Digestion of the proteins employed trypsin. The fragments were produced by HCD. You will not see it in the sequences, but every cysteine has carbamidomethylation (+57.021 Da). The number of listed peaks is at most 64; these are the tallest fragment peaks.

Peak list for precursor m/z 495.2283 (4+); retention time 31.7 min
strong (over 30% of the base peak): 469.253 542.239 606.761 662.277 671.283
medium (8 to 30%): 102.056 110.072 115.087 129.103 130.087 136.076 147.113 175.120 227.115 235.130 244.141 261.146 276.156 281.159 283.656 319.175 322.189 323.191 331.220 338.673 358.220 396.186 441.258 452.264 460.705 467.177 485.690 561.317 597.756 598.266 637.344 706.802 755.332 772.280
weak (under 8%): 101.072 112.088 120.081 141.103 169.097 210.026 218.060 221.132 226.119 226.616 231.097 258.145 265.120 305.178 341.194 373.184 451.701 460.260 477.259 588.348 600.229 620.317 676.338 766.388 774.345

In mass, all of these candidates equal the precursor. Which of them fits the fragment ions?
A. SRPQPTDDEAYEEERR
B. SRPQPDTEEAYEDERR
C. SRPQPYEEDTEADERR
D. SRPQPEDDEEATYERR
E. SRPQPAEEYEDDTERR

Which one? E, SRPQPAEEYEDDTERR.

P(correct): 99%
Marked peaks: 101.072: imm Q; 102.056: imm E; 112.088: imm R-NH3; 136.076: imm Y; 141.103: PA-CO internal; 169.097: PA internal; 175.120: y1; 226.119: y5^3; 226.616: b4-NH3^2; 227.115: b2-NH3; 231.097: TE internal; 235.130: b4^2; 244.141: b2; 281.159: y4^2; 283.656: b5^2; 319.175: b6^2; 331.220: y2; 338.673: y5^2; 341.194: b3; 396.186: y6^2; 441.258: a4; 451.701: y7-H2O^2; 460.260: y3; 460.705: y7^2; 469.253: b4; 542.239: y8^2; 561.317: y4; 597.756: y9-H2O^2; 606.761: y9^2; 620.317: b6-NH3; 637.344: b6; 662.277: y10-H2O^2; 671.283: y10^2; 676.338: y5; 706.802: y11^2; 755.332: y12^2; 766.388: b7; 774.345: y6-NH3